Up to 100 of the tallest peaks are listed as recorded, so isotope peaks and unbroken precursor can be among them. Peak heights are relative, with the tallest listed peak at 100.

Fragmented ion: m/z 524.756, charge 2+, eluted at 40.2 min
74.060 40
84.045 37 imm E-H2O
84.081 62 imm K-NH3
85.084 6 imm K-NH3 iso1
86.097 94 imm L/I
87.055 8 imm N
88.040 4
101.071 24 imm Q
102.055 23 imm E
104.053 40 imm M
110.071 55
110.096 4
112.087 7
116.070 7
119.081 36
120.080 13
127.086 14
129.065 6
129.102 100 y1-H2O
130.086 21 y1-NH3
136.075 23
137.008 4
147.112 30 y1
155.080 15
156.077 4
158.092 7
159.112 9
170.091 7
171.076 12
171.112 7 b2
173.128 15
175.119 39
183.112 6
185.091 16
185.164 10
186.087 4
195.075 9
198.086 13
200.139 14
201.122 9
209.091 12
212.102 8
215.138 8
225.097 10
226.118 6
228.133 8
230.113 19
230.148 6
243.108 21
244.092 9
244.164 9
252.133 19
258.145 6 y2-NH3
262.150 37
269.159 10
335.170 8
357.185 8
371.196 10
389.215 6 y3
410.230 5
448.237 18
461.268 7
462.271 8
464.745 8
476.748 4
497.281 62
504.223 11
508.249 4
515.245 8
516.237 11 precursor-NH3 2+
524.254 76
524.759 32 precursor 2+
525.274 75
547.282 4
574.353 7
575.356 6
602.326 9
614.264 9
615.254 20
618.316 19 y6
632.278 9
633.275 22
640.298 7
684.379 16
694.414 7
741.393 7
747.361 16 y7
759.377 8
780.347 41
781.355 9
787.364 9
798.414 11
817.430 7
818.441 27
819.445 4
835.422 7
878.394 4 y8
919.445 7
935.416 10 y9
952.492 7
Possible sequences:
1. LGMESAANQK (0.85)
2. none of these (0.15)
Formula: C42H73N13O16S; Monoisotopic mass: 1047.5019 Da; Intensity explained: 32%; Neutral mass: 1047.497 Da; Termini: one end was not made by the enzyme

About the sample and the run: Species listed for the study: Macaca mulatta and Rattus norvegicus. Enzyme: trypsin. Run on Q Exactive.